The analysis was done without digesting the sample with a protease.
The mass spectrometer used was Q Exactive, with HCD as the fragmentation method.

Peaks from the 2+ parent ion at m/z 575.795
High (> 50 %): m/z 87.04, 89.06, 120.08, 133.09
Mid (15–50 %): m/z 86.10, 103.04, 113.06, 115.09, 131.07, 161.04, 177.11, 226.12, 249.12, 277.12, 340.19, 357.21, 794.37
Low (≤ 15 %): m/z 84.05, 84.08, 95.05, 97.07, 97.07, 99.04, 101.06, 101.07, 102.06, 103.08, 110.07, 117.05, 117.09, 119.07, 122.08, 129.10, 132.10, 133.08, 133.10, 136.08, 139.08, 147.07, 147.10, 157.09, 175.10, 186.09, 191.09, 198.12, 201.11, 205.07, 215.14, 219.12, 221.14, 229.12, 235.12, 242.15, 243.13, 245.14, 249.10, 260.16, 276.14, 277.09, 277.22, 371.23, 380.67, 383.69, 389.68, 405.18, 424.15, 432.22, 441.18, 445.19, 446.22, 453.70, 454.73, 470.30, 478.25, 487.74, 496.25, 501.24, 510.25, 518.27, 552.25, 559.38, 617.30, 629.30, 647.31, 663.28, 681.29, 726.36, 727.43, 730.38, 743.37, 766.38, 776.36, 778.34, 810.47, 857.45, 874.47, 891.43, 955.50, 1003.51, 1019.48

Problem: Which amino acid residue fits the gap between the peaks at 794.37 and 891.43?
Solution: Spacing 97.06 -> proline (P), residue mass 97.05.

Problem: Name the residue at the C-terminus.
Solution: The residue is leucine or isoleucine (L/I).

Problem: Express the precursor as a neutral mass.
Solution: 1149.575 Da, the result of (m/z minus 1.00728) times 2.

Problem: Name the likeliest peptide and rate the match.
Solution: FEM(+15.99)KELPQL
Estimated probability: 0.99

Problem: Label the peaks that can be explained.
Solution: [(132.10, "y1"), (260.16, "y2"), (357.21, "y3"), (470.30, "y4"), (727.43, "y6"), (874.47, "y7"), (1003.51, "y8"), (277.12, "b2"), (424.15, "b3"), (552.25, "b4"), (681.29, "b5"), (794.37, "b6"), (891.43, "b7"), (446.22, "b7 2+"), (1019.48, "b8"), (510.25, "b8 2+"), (242.15, "y2-H2O"), (243.13, "y2-NH3"), (340.19, "y3-NH3"), (810.47, "y7-CH4SO"), (857.45, "y7-NH3"), (617.30, "b5-CH4SO"), (663.28, "b5-H2O"), (730.38, "b6-CH4SO"), (776.36, "b6-H2O"), (501.24, "b8-H2O 2+"), (249.12, "a2"), (766.38, "a6"), (371.23, "int(KEL)"), (405.18, "int(EM(+15.99)K)"), (518.27, "int(M(+15.99)KEL)"), (84.05, "immonium E-H2O"), (84.08, "immonium K-NH3"), (86.10, "immonium L/I"), (101.07, "immonium Q"), (102.06, "immonium E"), (120.08, "immonium F")]